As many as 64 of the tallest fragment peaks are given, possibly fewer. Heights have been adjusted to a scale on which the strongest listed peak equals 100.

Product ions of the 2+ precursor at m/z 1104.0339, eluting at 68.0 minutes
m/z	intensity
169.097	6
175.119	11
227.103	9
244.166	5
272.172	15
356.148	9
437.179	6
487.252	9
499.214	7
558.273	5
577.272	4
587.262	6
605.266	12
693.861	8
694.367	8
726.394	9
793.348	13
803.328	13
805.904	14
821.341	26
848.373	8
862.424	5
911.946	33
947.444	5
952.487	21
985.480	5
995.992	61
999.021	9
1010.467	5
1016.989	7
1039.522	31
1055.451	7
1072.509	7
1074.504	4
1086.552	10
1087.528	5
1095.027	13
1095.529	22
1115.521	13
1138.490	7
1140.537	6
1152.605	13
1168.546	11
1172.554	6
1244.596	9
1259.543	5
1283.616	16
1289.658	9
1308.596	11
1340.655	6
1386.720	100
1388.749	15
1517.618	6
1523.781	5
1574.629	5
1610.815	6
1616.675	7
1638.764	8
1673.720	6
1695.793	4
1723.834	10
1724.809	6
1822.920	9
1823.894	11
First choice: SEPAPDSHPHLSPEALGYFR
Estimated probability: 99%
Chemical formula: C99H143N27O31
Theoretical neutral mass: 2206.0443 Da
Share of listed intensity explained: 62%
From protein: Nucleolar protein 9 (NOP9, Q86U38)
Location: 47-66
Species: Homo sapiens
Observed mass: 2206.053 Da
Residues the ladder does not order: S1-E2, P3-A4, P5-D6, P13-E14, A15-F19
Marked peaks:
- y1, 175.119
- y6, 726.394
- y8, 952.487
- y9, 1039.522
- y10, 1152.605
- y11, 1289.658
- y12, 1386.720
- y12^2, 693.861
- y13, 1523.781
- y14, 1610.815
- y14^2, 805.904
- y16^2, 911.946
- y18^2, 995.992
- b8, 821.341
- b10, 1055.451
- b11, 1168.546
- b8-H2O, 803.328
- a8, 793.348
- a11, 1140.537
- prec-H2O^2, 1095.027
- prec-NH3^2, 1095.529
- int(PA), 169.097
- int(EP), 227.103
- int(PDSH), 437.179
- int(PAPDSH), 605.266
- y12^2 M+1, 694.367

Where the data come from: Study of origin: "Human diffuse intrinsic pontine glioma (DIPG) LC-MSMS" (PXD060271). The sample was sourced from Homo sapiens. Sample conditions: material: cells; extract: anti-Flag immunoprecipitation. Proteins were proteolysed with trypsin. Precursors were fragmented using HCD; instrument: Q Exactive HF.